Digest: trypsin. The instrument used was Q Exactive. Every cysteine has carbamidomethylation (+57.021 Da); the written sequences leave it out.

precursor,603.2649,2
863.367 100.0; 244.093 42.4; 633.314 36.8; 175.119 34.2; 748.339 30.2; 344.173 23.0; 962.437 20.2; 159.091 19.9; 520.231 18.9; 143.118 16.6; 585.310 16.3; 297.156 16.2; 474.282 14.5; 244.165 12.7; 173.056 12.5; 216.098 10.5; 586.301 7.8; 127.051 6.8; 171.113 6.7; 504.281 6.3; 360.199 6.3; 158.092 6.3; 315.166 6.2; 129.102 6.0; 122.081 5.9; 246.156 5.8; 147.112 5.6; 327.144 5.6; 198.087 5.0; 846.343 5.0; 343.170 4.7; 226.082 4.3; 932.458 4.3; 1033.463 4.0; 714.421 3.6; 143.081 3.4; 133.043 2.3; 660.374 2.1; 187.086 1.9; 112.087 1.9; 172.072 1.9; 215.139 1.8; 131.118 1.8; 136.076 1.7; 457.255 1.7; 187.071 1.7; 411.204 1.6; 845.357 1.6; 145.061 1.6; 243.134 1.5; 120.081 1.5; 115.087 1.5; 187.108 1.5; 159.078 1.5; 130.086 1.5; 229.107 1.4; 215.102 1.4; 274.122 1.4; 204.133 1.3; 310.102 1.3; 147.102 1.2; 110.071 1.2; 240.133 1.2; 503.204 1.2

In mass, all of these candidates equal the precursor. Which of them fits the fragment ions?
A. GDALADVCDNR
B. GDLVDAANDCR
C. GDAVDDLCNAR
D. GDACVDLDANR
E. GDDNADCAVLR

Option C. Compare the matched b and y ions: 5 for A, 3 for B, 11 for C, 7 for D and 3 for E.

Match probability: 99%
Annotation: 112.087 is R-NH3 immonium; 133.043 is C(cam) immonium; 143.118 is int AV-CO; 145.061 is a2; 158.092 is y1-NH3; 159.078 is int DA-CO; 171.113 is int AV; 173.056 is b2; 175.119 is y1; 187.071 is int DA; 187.108 is int VD-CO; 215.102 is int VD; 216.098 is a3; 226.082 is b3-H2O; 244.093 is b3; 246.156 is y2; 274.122 is int LC; 343.170 is y3-NH3; 360.199 is y3; 503.204 is y4-NH3; 520.231 is y4; 633.314 is y5; 748.339 is y6; 845.357 is y7-H2O; 863.367 is y7; 962.437 is y8; 1033.463 is y9